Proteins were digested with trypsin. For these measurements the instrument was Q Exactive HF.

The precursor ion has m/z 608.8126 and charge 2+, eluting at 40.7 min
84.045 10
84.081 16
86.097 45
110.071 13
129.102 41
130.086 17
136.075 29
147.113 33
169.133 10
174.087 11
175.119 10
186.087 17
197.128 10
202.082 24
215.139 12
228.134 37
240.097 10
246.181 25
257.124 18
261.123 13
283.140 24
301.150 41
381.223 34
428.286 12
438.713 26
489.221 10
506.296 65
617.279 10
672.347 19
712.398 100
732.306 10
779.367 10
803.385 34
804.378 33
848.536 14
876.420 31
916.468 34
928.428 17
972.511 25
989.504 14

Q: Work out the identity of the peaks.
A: 147.113 y1; 381.223 y3; 672.347 y6; 803.385 y7; 916.468 y8; 202.082 b2; 301.150 b3; 129.102 y1-H2O; 130.086 y1-NH3; 283.140 b3-H2O; 174.087 a2; 84.081 imm(K-NH3); 86.097 imm(L/I); 110.071 imm(H)

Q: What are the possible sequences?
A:
- NSVIMSGFPHK	99%